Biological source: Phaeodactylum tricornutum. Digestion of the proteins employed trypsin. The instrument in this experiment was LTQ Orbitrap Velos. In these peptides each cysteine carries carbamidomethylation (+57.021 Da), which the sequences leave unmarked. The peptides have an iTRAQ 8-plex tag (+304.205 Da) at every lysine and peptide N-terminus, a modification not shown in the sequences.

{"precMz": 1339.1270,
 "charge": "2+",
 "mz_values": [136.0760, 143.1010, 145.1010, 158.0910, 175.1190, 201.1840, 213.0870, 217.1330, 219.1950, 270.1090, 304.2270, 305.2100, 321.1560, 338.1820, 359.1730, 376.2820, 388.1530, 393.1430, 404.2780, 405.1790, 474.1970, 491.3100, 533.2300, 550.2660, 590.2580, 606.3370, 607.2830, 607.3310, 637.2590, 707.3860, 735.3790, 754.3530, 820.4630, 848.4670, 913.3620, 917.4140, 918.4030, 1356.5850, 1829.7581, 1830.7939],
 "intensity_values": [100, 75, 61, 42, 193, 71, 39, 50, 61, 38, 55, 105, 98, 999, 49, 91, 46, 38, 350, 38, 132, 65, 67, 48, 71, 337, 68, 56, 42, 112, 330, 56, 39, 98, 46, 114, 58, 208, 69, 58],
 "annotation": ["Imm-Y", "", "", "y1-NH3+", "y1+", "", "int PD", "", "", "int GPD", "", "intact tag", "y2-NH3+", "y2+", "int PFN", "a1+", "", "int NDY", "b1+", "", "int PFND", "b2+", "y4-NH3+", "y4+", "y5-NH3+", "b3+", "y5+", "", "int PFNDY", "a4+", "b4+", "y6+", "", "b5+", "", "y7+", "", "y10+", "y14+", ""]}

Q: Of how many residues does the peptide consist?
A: 19 residues.

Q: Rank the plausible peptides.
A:
  VSDELPFNDYFEYFGPDYR, 99%

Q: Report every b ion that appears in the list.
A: b1, b2, b3, b4 and b5.

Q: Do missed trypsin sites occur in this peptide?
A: No missed cleavages.

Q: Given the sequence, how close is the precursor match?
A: Since the calculated m/z is 1339.1236, the error works out to +2.5 ppm.